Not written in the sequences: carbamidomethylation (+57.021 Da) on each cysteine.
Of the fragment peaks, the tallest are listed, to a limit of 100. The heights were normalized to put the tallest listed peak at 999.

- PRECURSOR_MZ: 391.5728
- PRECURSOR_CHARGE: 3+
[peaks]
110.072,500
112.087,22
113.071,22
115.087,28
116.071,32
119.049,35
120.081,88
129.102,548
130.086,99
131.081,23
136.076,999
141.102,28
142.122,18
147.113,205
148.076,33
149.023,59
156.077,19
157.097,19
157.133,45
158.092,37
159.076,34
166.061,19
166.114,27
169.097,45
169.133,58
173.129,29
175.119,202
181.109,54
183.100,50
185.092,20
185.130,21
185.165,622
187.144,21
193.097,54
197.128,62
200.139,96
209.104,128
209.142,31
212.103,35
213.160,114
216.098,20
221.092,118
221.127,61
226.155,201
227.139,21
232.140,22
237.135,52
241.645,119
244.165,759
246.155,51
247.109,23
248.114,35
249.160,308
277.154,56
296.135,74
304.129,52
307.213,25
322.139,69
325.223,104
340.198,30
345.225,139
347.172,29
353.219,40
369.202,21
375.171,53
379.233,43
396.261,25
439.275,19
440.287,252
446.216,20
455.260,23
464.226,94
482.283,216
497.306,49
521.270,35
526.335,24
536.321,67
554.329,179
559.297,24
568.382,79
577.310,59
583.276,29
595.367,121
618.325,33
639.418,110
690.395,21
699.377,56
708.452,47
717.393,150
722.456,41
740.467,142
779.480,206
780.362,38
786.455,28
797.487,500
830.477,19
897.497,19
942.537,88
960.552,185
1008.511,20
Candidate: VLYGTAKPVPK (near certain, 99%)
Mods: none; Elemental formula: C56H93N13O14; Calculated mass: 1171.6965 Da; Error: +0.1 ppm; Cleavages seen: 9 of 10; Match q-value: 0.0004; Measured neutral mass: 1171.697 Da
Ions assigned: [(147.113, "y(1)"), (244.165, "y(2)"), (440.287, "y(4)"), (568.382, "y(5)"), (639.418, "y(6)"), (740.467, "y(7)"), (797.487, "y(8)"), (960.552, "y(9)"), (213.160, "b(2)"), (830.477, "b(8)"), (129.102, "y(1)-H2O"), (130.086, "y(1)-NH3"), (226.155, "y(2)-H2O"), (227.139, "y(2)-NH3"), (325.223, "y(3)-H2O"), (722.456, "y(7)-H2O"), (779.480, "y(8)-H2O"), (942.537, "y(9)-H2O"), (185.165, "a(2)"), (131.081, "internal-GT-CO"), (159.076, "internal-GT"), (169.133, "internal-PV-CO"), (193.097, "internal-YG-CO"), (197.128, "internal-PV"), (200.139, "internal-AK"), (221.092, "internal-YG"), (249.160, "internal-LY-CO"), (277.154, "internal-LY"), (304.129, "internal-YGT-H2O"), (322.139, "internal-YGT"), (396.261, "internal-AKPV"), (136.076, "immonium Y")]

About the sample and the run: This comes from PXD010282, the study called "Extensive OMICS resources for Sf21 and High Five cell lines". Species in the dataset: Spodoptera frugiperda and Trichoplusia ni. Sample conditions: strain: Sf21; material: cells; extract: tryptic peptides, high pH reversed-phase prefractionated; method: MaxQuant Andromeda peak list, HCD FTMS. The peptides result from digestion with trypsin. The peak lists were processed by MaxQuant, which moves fragments of known charge to their 1+ m/z.